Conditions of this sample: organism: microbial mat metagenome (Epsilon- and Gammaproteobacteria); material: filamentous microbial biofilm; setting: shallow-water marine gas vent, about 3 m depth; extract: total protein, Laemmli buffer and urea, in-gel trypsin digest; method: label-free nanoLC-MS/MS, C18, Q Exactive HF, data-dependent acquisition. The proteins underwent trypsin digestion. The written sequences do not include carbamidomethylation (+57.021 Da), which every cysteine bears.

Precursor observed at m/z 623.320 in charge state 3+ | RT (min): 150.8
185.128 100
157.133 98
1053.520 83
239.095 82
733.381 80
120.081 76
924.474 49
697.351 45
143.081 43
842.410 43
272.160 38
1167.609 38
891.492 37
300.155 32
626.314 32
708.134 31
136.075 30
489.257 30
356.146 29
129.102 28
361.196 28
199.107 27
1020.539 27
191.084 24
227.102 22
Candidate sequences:
1) LASMGEILENIAHQWR [confident, 99%]
Theoretical neutral mass: 1866.9411 Da | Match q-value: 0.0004 | Measured neutral mass: 1866.938 Da
Interpreted peaks: b2 at 185.128, a2 at 157.133, y8 at 1053.520, y12^2 at 733.381, y7 at 924.474, y5 at 697.351, y14^2 at 842.410, b3 at 272.160, internal GEI at 300.155, y4 at 626.314, y3 at 489.257, y2 at 361.196